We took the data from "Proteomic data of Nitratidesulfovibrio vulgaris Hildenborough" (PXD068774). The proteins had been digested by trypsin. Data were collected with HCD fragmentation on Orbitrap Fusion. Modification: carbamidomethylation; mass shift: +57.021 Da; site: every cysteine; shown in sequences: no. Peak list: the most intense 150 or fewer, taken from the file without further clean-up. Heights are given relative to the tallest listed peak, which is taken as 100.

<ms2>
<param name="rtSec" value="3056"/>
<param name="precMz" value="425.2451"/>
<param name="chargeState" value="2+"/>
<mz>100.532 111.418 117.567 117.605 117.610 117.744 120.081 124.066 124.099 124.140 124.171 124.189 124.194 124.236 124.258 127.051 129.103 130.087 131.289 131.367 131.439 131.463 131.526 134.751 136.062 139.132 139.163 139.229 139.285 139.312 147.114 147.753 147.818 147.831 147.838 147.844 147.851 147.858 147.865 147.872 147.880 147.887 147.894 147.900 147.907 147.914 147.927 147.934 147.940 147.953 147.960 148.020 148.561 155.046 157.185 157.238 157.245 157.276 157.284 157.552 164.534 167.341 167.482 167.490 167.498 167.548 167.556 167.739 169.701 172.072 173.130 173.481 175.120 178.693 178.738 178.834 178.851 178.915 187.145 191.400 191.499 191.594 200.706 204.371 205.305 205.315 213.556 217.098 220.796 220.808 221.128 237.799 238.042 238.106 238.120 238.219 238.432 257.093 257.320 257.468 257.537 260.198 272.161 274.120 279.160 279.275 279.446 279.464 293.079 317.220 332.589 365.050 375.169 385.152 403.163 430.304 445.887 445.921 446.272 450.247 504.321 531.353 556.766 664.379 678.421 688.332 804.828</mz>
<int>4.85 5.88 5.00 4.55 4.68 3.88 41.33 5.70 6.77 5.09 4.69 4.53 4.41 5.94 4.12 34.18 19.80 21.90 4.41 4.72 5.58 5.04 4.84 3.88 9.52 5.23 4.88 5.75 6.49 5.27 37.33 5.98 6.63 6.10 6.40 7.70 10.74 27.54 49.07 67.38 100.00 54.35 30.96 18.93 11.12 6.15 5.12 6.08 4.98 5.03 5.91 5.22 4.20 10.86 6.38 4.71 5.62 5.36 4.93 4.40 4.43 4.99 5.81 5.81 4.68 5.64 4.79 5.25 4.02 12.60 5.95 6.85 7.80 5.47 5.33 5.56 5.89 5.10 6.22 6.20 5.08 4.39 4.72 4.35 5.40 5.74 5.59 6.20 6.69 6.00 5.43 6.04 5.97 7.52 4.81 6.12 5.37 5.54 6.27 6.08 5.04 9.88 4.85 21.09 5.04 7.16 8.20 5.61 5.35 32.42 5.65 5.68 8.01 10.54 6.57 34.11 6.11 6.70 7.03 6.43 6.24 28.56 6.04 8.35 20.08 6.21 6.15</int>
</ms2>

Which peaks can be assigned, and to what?
147.114 y(1)
260.198 y(2)
317.220 y(3)
430.304 y(4)
531.353 y(5)
678.421 y(6)
172.072 b(2)
129.103 y(1)-H2O
130.087 y(1)-NH3
155.046 b(2)-NH3
403.163 b(4)-NH3
272.161 internal-TLG
120.081 immonium F

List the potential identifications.
GNFTLGIK - 99%

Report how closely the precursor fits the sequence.
Theoretical m/z = 425.2451, thus error = +0.1 ppm.

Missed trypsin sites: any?
There are none.